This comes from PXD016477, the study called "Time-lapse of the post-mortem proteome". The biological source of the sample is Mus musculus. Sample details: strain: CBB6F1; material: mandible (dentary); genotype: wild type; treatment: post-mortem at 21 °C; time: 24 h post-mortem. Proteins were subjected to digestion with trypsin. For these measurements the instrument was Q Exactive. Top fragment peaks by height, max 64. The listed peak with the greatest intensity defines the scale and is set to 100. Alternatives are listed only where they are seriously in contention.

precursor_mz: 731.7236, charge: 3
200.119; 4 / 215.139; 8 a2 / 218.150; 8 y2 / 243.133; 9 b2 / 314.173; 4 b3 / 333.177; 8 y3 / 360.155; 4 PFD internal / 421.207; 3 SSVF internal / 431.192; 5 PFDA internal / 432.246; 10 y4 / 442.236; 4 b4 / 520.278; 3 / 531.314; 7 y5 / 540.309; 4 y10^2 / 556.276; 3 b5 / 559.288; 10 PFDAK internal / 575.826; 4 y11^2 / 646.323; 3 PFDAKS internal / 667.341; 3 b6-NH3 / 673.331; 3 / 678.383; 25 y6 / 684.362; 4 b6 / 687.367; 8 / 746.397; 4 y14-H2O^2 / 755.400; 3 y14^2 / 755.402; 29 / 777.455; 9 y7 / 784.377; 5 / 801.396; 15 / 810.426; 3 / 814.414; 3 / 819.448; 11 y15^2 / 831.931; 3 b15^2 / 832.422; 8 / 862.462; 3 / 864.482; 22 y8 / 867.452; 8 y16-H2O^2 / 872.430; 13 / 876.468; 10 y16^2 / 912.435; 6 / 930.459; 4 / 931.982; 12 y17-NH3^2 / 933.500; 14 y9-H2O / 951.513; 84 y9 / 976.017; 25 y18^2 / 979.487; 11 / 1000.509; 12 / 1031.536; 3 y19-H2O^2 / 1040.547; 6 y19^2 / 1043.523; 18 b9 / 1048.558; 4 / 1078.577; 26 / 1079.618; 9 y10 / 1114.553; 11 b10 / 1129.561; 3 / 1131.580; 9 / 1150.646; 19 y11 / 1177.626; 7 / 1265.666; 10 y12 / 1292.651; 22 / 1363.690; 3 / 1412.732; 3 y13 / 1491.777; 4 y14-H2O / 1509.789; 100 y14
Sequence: IEAQNKPFDAKSSVFVVDAK (confidence 0.99)
PTMs: none | Formula: C99H157N25O31 | Calculated mass: 2192.1477 Da | Share of listed intensity explained: 72% | Bond coverage: 18 of 19 | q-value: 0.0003 | Neutral mass: 2192.149 Da